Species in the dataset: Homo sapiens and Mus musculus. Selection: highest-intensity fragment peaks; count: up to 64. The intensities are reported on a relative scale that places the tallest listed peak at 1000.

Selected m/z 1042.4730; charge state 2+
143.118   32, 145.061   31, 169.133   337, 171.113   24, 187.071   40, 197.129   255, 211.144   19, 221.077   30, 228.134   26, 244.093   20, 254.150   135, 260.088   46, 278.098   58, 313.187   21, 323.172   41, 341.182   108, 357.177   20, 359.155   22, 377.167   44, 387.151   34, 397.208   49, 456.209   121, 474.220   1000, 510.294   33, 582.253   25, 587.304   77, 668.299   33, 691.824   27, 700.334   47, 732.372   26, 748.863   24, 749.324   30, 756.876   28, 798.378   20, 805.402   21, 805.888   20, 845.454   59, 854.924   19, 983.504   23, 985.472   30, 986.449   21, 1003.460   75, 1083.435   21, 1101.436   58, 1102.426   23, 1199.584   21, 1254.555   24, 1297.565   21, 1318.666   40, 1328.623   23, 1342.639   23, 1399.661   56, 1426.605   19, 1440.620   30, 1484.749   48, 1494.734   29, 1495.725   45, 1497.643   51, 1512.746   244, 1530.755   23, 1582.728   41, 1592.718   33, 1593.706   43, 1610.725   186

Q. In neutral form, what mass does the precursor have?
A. Evaluating 2 × (m/z − 1.00728) gives 2082.931 Da.

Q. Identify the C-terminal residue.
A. Residue: aspartate (D).

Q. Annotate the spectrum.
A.
143.12 → a2
145.06 → int. GS
169.13 → int. PV-CO
171.11 → b2
187.07 → int. GE
197.13 → int. PV
211.14 → int. LP
221.08 → y2
228.13 → b3
244.09 → int. GEG
254.15 → int. PVG
260.09 → y3-H2O
278.10 → y3
341.18 → int. PVGS
357.18 → b4
359.16 → y4-H2O
377.17 → y4
397.21 → int. PVEA
456.21 → y5-H2O
474.22 → y5
510.29 → int. PVEAL
582.25 → b7-NH3
587.30 → y6
668.30 → b8-H3PO4
700.33 → b15-H3PO4^2+
749.32 → b15^2+
756.88 → b16-H3PO4^2+
805.40 → b17-H3PO4^2+
983.50 → y10
1003.46 → b11-H3PO4
1083.44 → b11-H2O
1101.44 → b11
1102.43 → b11 isotope
1199.58 → b13-H3PO4
1297.57 → b13
1318.67 → y13
1328.62 → b14-H3PO4
1399.66 → b15-H3PO4
1426.61 → b14
1497.64 → b15
1512.75 → b16-H3PO4
1582.73 → a16
1592.72 → b16-H2O
1593.71 → b16-NH3
1610.73 → b16

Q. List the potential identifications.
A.
1) GLGEGNAS[Phospho]PTHPVEALPVGSD, probability 99%